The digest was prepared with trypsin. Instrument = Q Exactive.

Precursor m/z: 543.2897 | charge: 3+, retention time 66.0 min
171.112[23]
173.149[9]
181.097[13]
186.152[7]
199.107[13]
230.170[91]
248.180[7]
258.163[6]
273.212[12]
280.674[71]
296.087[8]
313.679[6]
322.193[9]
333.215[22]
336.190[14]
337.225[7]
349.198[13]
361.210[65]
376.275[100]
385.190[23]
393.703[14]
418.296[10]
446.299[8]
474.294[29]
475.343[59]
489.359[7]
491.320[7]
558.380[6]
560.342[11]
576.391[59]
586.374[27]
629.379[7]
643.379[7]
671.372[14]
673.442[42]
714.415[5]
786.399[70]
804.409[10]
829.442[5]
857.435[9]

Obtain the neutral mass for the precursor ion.
With 1.00728 as the proton mass, (m/z − 1.00728) × 3 = 1626.847 Da.

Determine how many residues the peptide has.
Peptide length = 10 residues.

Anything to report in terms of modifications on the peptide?
Reportable modification: yes; a TMT 6/10/11-plex tag on the N-terminus, phosphorylation on S3 and a TMT 6/10/11-plex tag on K10.

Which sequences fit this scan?
[TMT6plex]-MLS[Phospho]QDAPTVK[TMT6plex] (0.99)

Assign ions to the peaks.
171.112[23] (PT-CO internal)
173.149[9] (?)
181.097[13] (PT-H2O internal)
186.152[7] (?)
199.107[13] (PT internal)
230.170[91] (tag ion)
248.180[7] (?)
258.163[6] (?)
273.212[12] (?)
280.674[71] (?)
296.087[8] (?)
313.679[6] (?)
322.193[9] (?)
333.215[22] (a_1)
336.190[14] (?)
337.225[7] (y_4^2)
349.198[13] (?)
361.210[65] (b_1)
376.275[100] (y_1)
385.190[23] (?)
393.703[14] (?)
418.296[10] (?)
446.299[8] (a_2)
474.294[29] (b_2)
475.343[59] (y_2)
489.359[7] (?)
491.320[7] (?)
558.380[6] (y_3-H2O)
560.342[11] (?)
576.391[59] (y_3)
586.374[27] (?)
629.379[7] (?)
643.379[7] (?)
671.372[14] (b_4-H3PO4)
673.442[42] (y_4)
714.415[5] (?)
786.399[70] (b_5-H3PO4)
804.409[10] (?)
829.442[5] (?)
857.435[9] (b_6-H3PO4)

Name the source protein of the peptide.
Nibrin (NBN, O60934), residues 395 to 404.

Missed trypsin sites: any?
No missed cleavages.

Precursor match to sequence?
Using the theoretical m/z of 543.2892, one obtains an error of +0.9 ppm.